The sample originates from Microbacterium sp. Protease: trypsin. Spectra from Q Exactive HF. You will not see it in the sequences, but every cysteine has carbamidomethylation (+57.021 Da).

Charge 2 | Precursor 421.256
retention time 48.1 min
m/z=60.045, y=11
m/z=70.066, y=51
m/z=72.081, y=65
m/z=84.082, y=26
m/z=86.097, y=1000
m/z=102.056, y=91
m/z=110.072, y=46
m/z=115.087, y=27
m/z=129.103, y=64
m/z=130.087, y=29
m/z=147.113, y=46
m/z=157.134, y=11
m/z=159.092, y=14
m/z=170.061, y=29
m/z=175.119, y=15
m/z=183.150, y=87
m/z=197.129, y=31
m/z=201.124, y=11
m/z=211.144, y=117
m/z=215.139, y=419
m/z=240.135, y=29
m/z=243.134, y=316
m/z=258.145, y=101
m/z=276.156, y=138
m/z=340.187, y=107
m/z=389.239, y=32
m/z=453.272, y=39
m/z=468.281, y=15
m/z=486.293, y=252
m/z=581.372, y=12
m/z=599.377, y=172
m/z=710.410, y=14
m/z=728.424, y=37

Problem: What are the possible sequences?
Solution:
1) LELPIEK (0.99)

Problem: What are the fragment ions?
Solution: y1 = 147.11; y2 = 276.16; y3 = 389.24; y4 = 486.29; y5 = 599.38; y6 = 728.42; b2 = 243.13; b4 = 453.27; y1-H2O = 129.10; y1-NH3 = 130.09; y2-H2O = 258.15; y4-H2O = 468.28; y5-H2O = 581.37; y6-H2O = 710.41; a2 = 215.14; int. LP-CO = 183.15; int. LP = 211.14; int. ELP = 340.19; imm. P = 70.07; imm. K-NH3 = 84.08; imm. L/I = 86.10; imm. E = 102.06